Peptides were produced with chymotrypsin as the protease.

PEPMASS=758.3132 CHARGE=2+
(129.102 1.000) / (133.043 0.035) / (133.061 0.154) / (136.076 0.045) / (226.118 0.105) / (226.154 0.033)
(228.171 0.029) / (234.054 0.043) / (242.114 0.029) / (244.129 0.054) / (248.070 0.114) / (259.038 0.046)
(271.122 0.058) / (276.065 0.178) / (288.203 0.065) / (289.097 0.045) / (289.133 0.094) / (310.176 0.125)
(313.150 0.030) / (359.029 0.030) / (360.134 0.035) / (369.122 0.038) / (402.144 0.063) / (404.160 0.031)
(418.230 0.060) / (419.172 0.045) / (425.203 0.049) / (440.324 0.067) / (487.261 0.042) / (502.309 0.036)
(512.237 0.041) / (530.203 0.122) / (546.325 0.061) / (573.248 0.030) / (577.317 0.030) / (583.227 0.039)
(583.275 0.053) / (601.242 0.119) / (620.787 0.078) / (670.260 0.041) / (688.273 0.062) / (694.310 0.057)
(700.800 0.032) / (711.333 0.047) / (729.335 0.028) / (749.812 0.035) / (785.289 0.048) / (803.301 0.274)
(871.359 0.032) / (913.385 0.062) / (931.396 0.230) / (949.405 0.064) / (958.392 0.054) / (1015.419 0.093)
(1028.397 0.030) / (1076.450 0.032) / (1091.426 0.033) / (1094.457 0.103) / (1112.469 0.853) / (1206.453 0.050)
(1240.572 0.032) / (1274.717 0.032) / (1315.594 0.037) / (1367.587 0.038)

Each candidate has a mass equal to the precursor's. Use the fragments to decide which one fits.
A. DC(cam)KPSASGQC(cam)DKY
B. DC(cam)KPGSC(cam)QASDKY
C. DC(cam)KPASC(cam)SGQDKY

B, sequence DC(cam)KPGSC(cam)QASDKY.

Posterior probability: 0.99
Peak identities: y_10 1112.469, b_2 276.065, y_2 310.176, internal PGSC(cam)Q 530.203, internal PGSC(cam)QA 601.242, a_2 248.070, y_10-H2O 1094.457, y_9 1015.419, y_11++ 620.787, internal PGSC(cam) 402.144, y_6-NH3 694.310, y_8 958.392, y_5 583.275, b_11 1206.453, y_3 425.203, y_6 711.333, imm. Y 136.076, y_4 512.237, imm. C(cam) 133.043, internal C(cam)QA 360.134, b_10 1091.426, y_7 871.359, y_11 1240.572, y_12++ 700.800, b_3 404.160, internal PGS 242.114